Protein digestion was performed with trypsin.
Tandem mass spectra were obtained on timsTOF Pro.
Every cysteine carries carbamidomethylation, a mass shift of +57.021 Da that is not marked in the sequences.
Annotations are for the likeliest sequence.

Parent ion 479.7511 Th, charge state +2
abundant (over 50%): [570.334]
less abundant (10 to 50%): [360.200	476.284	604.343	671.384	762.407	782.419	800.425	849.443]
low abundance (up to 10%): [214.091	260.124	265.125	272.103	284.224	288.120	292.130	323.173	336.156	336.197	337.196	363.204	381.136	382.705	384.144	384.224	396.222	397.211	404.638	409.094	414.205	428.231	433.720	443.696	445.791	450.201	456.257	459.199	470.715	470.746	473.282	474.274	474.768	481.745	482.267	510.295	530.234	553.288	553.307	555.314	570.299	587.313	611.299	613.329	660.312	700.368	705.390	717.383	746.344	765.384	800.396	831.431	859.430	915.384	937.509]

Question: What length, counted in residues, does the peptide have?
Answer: The peptide is 9 residues long.

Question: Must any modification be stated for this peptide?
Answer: No, there is none to report.

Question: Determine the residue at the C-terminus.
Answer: Arginine [R].

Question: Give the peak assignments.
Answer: 360.200 -> y3 | 473.282 -> y4 | 570.334 -> y5 | 671.384 -> y6 | 336.197 -> y6^2 | 800.425 -> y7 | 288.120 -> b3 | 456.257 -> y4-NH3 | 553.307 -> y5-NH3 | 782.419 -> y7-H2O | 260.124 -> a3 | 470.746 -> parent-H2O^2 | 396.222 -> internal-PLGQ

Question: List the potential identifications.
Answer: SAETPLGQR 99%

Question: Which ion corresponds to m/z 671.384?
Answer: What appears at m/z 671.384 is y6, namely the last 6 residues (TPLGQR), charge 1+.

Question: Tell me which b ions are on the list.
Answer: b3.